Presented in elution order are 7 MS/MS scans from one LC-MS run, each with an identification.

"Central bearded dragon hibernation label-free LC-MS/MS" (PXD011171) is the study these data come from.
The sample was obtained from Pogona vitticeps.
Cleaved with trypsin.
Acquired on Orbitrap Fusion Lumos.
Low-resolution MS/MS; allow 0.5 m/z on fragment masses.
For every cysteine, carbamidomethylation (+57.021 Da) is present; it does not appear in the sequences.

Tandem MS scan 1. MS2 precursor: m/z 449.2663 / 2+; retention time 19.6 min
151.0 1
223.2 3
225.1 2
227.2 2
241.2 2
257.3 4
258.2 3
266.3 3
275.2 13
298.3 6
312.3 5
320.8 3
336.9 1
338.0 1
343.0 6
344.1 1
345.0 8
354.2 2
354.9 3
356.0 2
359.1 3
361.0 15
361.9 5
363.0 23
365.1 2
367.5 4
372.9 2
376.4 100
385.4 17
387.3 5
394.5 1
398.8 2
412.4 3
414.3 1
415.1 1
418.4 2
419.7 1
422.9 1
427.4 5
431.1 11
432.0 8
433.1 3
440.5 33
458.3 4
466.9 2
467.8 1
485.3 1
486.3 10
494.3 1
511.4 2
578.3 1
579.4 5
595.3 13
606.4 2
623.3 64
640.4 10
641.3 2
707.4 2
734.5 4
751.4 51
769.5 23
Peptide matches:
#1 TREVHKK, probability 0.99
Peak labels:
241.2	b2-NH3
257.3	y2-H2O
275.2	y2
320.8	y5(2+)
376.4	b6(2+)
387.3	b3
412.4	y3
440.5	parent-H2O(2+)
458.3	a4
486.3	b4
595.3	a5
606.4	b5-NH3
623.3	b5
640.4	y5
641.3	y5 isotope
734.5	b6-NH3
751.4	b6

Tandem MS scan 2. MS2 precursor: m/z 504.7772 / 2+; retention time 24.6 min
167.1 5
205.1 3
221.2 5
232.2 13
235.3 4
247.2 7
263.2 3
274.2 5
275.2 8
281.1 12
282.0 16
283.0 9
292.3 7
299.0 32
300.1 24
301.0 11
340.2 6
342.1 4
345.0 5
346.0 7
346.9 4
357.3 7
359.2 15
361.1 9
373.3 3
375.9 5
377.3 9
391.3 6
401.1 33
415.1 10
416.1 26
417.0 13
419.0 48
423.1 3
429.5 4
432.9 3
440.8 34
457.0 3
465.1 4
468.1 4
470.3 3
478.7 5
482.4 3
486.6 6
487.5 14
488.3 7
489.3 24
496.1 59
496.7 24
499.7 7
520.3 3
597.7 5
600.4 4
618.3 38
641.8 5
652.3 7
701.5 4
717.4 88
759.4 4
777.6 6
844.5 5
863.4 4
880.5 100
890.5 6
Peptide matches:
#1 KYVEKEGR, probability 0.99
Peak labels:
232.2	y2
274.2	b2-H2O
275.2	b2-NH3
292.3	b2
359.2	y6(2+)
361.1	y3
373.3	b3-H2O
391.3	b3
440.8	y7(2+)
489.3	y4
496.1	parent-H2O(2+)
496.7	parent-NH3(2+)
520.3	b4
618.3	y5
717.4	y6
759.4	b6-H2O
863.4	y7-NH3
880.5	y7

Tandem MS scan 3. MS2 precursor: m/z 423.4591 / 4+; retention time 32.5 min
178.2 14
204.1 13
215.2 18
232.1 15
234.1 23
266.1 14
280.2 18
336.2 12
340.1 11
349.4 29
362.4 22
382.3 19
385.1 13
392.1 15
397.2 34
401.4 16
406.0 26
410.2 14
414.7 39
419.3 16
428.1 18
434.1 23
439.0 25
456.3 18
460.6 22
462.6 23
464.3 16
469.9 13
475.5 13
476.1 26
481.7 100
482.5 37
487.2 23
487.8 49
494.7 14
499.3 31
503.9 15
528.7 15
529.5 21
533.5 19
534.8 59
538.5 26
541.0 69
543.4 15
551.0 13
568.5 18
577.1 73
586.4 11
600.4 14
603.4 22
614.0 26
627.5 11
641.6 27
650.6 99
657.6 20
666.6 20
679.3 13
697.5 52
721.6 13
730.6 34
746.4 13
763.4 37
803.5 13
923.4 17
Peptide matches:
#1 ACCFARVEPTHKSK, probability 0.99
Peak labels:
204.1	a2
232.1	b2
234.1	y2
349.4	y6(2+)
362.4	y3
392.1	b3
419.3	parent-H2O(4+)
499.3	y4
541.0	y13(3+) or y9(2+)
577.1	y10(2+)
600.4	y5
650.6	y11(2+)
697.5	y6
730.6	y12(2+)

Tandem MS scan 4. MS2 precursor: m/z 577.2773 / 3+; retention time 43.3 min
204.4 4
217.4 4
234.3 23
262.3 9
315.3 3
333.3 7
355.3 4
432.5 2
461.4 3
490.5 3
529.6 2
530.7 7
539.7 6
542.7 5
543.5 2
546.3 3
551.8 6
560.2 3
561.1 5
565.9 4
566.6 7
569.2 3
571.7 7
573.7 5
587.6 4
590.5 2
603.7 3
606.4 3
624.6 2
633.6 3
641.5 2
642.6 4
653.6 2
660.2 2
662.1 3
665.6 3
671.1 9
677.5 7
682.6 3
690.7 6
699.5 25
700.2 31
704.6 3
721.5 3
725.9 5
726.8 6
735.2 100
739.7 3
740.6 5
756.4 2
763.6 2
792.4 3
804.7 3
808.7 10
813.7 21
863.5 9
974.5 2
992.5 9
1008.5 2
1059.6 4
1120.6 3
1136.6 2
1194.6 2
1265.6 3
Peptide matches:
#1 NFAGGYKEWSEKEGK, probability 0.99
Peak labels:
204.4	y2
234.3	a2
262.3	b2
461.4	y4
561.1	y9(2+)
590.5	y5
642.6	y10(2+)
671.1	y11(2+)
677.5	y6
699.5	y12(2+) or b12(2+)
735.2	y13(2+)
792.4	b14(2+)
808.7	y14(2+)
863.5	y7
974.5	y8-H2O
992.5	y8
1120.6	y9

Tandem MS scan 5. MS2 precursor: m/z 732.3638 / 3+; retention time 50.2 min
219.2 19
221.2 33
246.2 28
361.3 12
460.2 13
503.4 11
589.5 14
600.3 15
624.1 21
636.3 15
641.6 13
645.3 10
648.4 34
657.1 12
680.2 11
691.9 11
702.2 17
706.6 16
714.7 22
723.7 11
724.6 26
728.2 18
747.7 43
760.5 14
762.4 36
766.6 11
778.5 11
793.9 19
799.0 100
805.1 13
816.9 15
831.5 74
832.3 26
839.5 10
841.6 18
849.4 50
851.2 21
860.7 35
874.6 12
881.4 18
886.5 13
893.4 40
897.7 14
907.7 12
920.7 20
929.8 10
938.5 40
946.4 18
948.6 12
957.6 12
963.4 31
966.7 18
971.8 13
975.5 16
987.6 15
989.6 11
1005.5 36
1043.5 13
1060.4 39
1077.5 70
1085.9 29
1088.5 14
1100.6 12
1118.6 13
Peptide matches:
#1 FVTKINMNGINNSNGMVDAR, probability 0.99
Peak labels:
219.2	a2
246.2	y2
361.3	y3
460.2	y4
503.4	b9(2+)
589.5	b5
648.4	y6
762.4	y7
793.9	b15-H2O(2+)
849.4	y8
860.7	y16(2+)
946.4	y9-NH3
948.6	b8
963.4	y9
975.5	b18(2+) or y18(2+)
987.6	b9-H2O
1005.5	b9
1077.5	y10
1100.6	b10-H2O
1118.6	b10

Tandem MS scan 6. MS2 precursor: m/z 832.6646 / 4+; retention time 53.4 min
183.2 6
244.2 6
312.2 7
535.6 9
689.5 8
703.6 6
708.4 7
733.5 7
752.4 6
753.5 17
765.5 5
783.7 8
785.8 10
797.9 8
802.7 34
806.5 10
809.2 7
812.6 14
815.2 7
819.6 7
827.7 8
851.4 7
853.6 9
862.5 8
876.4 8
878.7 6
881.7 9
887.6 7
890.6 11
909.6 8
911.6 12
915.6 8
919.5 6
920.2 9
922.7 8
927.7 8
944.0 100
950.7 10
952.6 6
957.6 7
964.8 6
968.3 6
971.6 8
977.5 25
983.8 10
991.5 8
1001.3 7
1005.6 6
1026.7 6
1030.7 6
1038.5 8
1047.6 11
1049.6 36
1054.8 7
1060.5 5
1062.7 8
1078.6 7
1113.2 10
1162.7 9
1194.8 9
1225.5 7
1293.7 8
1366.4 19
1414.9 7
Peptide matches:
#1 TSPITPPMDYEEESFPESKLPAKPVSPEPK, probability 0.99
Peak labels:
244.2	y2
535.6	y15(3+)
689.5	y13(2+)
753.5	y7
802.7	y15(2+)
876.4	y16(2+)
881.7	y8
911.6	b16(2+) or y24(3+)
919.5	y17(2+)
952.6	y9
977.5	y26(3+)
1047.6	y28(3+)
1049.6	y10
1113.2	y20(2+)
1162.7	y11
1194.8	y21(2+)
1366.4	y24(2+)
1414.9	y25(2+)

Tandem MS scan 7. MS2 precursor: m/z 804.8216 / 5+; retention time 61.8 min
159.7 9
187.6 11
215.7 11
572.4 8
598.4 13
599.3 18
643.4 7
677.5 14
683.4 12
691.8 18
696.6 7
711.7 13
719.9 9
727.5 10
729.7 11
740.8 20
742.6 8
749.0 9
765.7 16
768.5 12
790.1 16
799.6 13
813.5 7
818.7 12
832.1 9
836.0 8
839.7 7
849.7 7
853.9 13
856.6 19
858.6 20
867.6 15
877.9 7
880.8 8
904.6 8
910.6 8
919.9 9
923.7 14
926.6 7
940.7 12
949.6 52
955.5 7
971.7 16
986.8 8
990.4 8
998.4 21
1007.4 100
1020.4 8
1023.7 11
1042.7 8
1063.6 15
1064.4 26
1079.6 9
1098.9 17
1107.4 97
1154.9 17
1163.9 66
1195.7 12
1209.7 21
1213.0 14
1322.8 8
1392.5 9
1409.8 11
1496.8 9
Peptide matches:
#1 LTPGGKATQAGVGVGDWVLSIDGENTSSLTHIEAQNKIR, probability 0.90
Peak labels:
729.7	y6
749.0	y13(2+)
799.6	y14(2+)
856.6	y15(2+)
858.6	y7
904.6	b19(2+)
949.6	y17(2+)
971.7	y8
1007.4	y18(2+)
1063.6	y19(2+) or b12-H2O
1107.4	y20(2+)
1163.9	y21(2+)
1209.7	y10
1322.8	y11
1392.5	y25(2+)
1409.8	y12 or b16
1496.8	y13